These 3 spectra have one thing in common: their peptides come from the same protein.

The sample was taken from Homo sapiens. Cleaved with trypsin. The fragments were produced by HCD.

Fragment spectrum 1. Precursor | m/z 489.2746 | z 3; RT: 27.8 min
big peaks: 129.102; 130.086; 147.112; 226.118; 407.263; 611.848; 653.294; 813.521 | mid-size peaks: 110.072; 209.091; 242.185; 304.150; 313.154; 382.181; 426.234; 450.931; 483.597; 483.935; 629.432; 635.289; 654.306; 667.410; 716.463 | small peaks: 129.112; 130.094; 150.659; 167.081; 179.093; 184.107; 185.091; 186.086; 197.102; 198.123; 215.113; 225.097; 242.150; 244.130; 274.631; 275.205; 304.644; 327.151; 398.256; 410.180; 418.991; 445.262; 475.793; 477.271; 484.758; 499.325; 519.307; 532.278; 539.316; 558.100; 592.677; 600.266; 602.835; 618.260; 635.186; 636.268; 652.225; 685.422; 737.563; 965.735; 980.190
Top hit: DKGQSHPSLQLKK (very strong, 99%)
Fragment assignments:
* 110.072 = imm H
* 129.102 = y1-18
* 130.086 = y1-17
* 147.112 = y1
* 167.081 = PS-18 internal
* 185.091 = PS internal
* 186.086 = GQ internal
* 197.102 = SH-28 internal
* 225.097 = SH internal
* 226.118 = b2-18
* 242.150 = LQ internal
* 242.185 = LK internal
* 244.130 = b2
* 275.205 = y2
* 327.151 = b6^2
* 398.256 = y7-18^2
* 407.263 = y7^2
* 410.180 = GQSH internal
* 426.234 = PSLQ internal
* 450.931 = y12^3
* 475.793 = y8^2
* 483.597 = p-17^3
* 483.935 = p-17^3 iso1
* 499.325 = y4-17
* 519.307 = y9^2
* 539.316 = PSLQL internal
* 602.835 = y11-18^2
* 611.848 = y11^2
* 629.432 = y5
* 635.289 = b6-18
* 636.268 = b6-17
* 653.294 = b6
* 667.410 = PSLQLK internal
* 716.463 = y6
* 813.521 = y7

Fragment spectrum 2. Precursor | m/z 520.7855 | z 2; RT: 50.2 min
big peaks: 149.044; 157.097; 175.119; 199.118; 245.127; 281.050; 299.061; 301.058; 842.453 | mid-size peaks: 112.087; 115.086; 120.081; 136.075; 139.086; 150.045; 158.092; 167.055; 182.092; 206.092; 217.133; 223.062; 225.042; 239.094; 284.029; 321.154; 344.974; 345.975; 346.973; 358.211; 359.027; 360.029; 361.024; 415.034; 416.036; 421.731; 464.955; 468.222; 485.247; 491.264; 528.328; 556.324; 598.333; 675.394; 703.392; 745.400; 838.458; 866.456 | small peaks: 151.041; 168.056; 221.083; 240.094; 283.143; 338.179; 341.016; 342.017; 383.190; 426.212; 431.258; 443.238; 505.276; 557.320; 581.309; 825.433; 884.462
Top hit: [Acetyl]-RPFIFYR (very strong, 99%)
Fragment assignments:
* 112.087 = imm R-17
* 120.081 = imm F
* 136.075 = imm Y
* 158.092 = y1-17
* 175.119 = y1
* 199.118 = b1
* 321.154 = y2-17
* 338.179 = y2
* 358.211 = PFI internal
* 421.731 = y6^2
* 426.212 = b3-17
* 443.238 = b3
* 468.222 = y3-17
* 485.247 = y3
* 505.276 = PFIF internal
* 528.328 = a4
* 556.324 = b4
* 581.309 = y4-17
* 598.333 = y4
* 675.394 = a5
* 703.392 = b5
* 745.400 = y5
* 825.433 = y6-17
* 838.458 = a6
* 842.453 = y6
* 866.456 = b6

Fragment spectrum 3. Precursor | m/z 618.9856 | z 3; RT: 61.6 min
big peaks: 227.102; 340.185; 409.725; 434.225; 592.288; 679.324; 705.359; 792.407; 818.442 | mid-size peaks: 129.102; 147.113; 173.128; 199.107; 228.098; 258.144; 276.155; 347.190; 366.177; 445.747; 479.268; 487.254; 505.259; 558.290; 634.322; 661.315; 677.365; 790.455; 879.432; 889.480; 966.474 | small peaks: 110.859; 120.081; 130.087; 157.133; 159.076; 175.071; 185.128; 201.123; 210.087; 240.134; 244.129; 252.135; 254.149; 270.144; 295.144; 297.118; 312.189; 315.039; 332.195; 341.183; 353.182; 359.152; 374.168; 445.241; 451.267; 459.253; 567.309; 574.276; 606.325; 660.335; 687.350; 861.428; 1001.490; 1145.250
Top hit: PEIFFALASSLSSASAEK (very strong, 99%)
Fragment assignments:
* 120.081 = imm F
* 129.102 = y1-18
* 130.087 = y1-17
* 147.113 = y1
* 157.133 = AL-28 internal
* 159.076 = AS internal
* 173.128 = SL-28 internal
* 175.071 = SS internal
* 185.128 = AL internal
* 199.107 = a2
* 201.123 = SL internal
* 227.102 = b2
* 244.129 = y5-18^2
* 258.144 = y2-18
* 276.155 = y2
* 295.144 = FF internal
* 312.189 = a3
* 332.195 = FAL internal
* 340.185 = b3
* 347.190 = y3
* 359.152 = ASAE internal
* 434.225 = y4
* 479.268 = IFFA internal
* 487.254 = b4
* 505.259 = y5
* 574.276 = y6-18
* 592.288 = y6
* 606.325 = a5
* 634.322 = b5
* 661.315 = y7-18
* 677.365 = a6
* 679.324 = y7
* 687.350 = b6-18
* 705.359 = b6
* 792.407 = y8
* 818.442 = b7
* 861.428 = y9-18
* 879.432 = y9
* 889.480 = b8
* 966.474 = y10

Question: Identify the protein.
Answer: Interleukin-37 (IL37, Q9NZH6).

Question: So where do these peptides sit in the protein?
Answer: PEIFFALASSLSSASAEK (88-105), DKGQSHPSLQLKK (125-137), RPFIFYR (152-158).

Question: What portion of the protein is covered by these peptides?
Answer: The peptides include 38 of the 218 residues of the protein (17%).